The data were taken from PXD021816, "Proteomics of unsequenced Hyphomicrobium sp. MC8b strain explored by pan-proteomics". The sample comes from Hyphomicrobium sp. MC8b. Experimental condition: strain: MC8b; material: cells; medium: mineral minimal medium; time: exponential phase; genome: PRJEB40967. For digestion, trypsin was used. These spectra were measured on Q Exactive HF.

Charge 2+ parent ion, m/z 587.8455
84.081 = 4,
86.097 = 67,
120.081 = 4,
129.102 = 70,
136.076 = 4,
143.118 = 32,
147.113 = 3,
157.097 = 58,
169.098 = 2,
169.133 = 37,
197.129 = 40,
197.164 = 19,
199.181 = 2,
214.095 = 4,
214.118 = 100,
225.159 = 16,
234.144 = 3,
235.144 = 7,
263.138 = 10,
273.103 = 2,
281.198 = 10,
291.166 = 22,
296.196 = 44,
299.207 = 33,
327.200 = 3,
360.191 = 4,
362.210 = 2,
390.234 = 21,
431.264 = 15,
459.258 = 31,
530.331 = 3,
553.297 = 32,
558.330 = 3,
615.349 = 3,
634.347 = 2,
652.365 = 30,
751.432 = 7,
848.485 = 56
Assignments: y1 +K 147.113, y2 +S 234.144, y3 +G 291.166, y4 +V 390.234, y5 +Y 553.297, y6 +V 652.365, y7 +V 751.432, y8 +P 848.485, b2 +GV 157.097, b3 +G 214.118, b4 +L 327.200, a2 129.102, a4 299.207, internal-PV-CO 169.133, internal-PV 197.129, internal-VY-CO 235.144, internal-VY 263.138, internal-PVV 296.196, internal-PVVY 459.258, internal-PVVYV 558.330, internal-PVVYVG 615.349, imm K-NH3 84.081, imm L/I 86.097, imm Y 136.076
ID: GVGLPVVYVGSK, 0.99
Mods: none | Intensity explained: 85% | Backbone bonds with an ion: 10 of 11